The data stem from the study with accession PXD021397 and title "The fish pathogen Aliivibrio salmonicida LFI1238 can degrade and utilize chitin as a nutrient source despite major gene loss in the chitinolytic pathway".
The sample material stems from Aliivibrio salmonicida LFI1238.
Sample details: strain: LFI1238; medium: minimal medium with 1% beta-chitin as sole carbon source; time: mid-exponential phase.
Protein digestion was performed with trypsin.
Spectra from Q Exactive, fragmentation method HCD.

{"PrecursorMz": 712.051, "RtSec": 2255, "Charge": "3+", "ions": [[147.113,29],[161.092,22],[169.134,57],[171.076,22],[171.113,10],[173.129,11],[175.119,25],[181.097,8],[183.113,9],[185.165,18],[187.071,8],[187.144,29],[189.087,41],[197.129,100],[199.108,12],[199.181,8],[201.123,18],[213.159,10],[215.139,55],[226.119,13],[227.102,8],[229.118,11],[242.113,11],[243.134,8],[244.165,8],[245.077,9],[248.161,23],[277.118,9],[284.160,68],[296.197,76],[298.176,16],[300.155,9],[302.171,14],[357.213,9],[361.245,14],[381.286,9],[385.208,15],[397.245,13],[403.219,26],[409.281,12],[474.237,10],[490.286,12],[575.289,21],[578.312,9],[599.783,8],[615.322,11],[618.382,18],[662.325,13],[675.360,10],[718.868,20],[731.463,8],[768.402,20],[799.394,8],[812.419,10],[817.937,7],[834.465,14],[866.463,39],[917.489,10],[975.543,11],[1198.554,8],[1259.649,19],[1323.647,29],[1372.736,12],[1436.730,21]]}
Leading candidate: STLTPVVISNM[Oxidation]DEIKELTK
ID confidence: 0.99
Other candidates: none close
Mods: oxidation on M11 | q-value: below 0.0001 | Source protein: PTS system glucose-specific EIIA component (crr, B6EJR2) | Position in protein: 134-152 | Measured neutral mass: 2133.131 Da
Fragment assignments: 296.197 -> int. PVV, 284.160 -> b3-H2O, 189.087 -> b2, 866.463 -> y15²⁺, 147.113 -> y1, 1323.647 -> y11, 403.219 -> b4, 248.161 -> y2, 161.092 -> a2, 171.076 -> b2-H2O, 1436.730 -> y12, 718.868 -> y12²⁺, 768.402 -> y13²⁺, 1259.649 -> y11-CH4SO, 618.382 -> y5, 298.176 -> int. TPV, 385.208 -> b4-H2O, 361.245 -> y3, 302.171 -> b3, 834.465 -> y15-CH4SO²⁺, 662.325 -> y11²⁺, 397.245 -> int. TPVV, 490.286 -> y4, 1372.736 -> y12-CH4SO, 409.281 -> int. PVVI, 975.543 -> y8, 731.463 -> y6, 817.937 -> y14²⁺